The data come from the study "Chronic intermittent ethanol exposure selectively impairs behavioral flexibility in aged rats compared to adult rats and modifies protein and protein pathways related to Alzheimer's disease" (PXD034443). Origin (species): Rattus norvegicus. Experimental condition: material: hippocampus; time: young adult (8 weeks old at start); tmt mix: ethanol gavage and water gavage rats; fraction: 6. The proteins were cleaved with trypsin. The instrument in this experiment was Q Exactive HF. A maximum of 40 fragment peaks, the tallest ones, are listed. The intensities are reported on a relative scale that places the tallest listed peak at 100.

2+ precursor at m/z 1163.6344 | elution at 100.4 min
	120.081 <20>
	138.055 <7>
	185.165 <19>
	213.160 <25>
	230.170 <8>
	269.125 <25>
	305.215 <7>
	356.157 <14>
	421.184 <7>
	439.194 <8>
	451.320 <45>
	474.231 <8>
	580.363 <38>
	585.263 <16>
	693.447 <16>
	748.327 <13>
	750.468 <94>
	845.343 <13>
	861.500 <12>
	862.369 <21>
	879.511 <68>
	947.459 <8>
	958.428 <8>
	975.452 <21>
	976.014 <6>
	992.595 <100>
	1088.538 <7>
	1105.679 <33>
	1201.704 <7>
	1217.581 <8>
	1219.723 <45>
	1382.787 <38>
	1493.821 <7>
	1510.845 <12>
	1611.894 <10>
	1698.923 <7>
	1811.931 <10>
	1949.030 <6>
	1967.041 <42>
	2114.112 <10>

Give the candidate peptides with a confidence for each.
VLFPGNSTQYNILEGLEK(+304.21), very high, 99%

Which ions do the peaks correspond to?
451.32 -> y1 | 580.36 -> y2 | 693.45 -> y3 | 750.47 -> y4 | 879.51 -> y5 | 992.60 -> y6 | 1105.68 -> y7 | 1219.72 -> y8 | 1382.79 -> y9 | 1510.85 -> y10 | 1611.89 -> y11 | 1698.92 -> y12 | 1967.04 -> y15 | 2114.11 -> y16 | 213.16 -> b2 | 861.50 -> y5-H2O | 1201.70 -> y8-H2O | 1493.82 -> y10-NH3 | 1949.03 -> y15-H2O | 185.17 -> a2 | 269.13 -> int. PGN | 356.16 -> int. PGNS | 585.26 -> int. PGNSTQ | 120.08 -> imm(F) | 305.22 -> cleaved tag

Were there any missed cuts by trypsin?
Missed sites: 0.

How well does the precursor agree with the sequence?
Theoretical m/z 1163.6343; mass error +0.1 ppm.

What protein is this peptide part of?
Microtubule-associated protein 1B (Map1b, P15205), residues 487 to 504.